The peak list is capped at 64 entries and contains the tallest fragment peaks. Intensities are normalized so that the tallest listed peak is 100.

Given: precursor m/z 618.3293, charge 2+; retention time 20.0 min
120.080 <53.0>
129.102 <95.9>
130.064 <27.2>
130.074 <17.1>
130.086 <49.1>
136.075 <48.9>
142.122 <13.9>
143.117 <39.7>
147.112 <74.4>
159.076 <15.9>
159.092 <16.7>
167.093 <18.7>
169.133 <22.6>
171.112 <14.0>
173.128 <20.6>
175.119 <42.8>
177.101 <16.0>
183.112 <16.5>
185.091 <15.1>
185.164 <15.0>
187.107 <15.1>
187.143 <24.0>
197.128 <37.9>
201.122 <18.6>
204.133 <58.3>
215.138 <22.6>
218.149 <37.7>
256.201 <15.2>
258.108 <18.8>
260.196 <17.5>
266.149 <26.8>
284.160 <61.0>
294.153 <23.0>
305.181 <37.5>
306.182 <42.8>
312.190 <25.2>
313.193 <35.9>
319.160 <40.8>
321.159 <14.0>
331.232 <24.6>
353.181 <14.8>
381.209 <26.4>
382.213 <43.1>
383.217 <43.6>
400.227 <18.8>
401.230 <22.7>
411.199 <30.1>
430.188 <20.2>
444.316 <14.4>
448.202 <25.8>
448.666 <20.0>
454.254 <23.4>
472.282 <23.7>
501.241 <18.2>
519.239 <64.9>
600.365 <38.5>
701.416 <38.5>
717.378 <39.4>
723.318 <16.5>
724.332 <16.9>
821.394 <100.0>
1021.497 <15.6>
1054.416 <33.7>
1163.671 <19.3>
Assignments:
| m/z | ion |
|---|---|
| 147.112 | y1 +K |
| 321.159 | y2 +C[+71.0371] |
| 724.332 | y5 +FQQ |
| 821.394 | y6 +P |
| 411.199 | y6^2 |
| 1021.497 | y8 +SL |
| 215.138 | b2 +LT |
| 129.102 | y1-H2O |
| 130.086 | y1-NH3 |
| 197.128 | b2-H2O |
| 284.160 | b3-H2O |
| 187.143 | a2 |
| 501.241 | internal-PFQQ |
| 120.080 | imm. F |
Call: LTSLPFQQC[+71.0371]K - 0.60
Neutral mass: 1234.644 Da

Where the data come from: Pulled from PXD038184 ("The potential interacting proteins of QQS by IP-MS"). Biological source: Arabidopsis thaliana. The sample: material: anthers; time: flower stage 12-15; extract: immunoprecipitate. The sample was digested using trypsin. The instrument in this experiment was LTQ; ions were fragmented by HCD.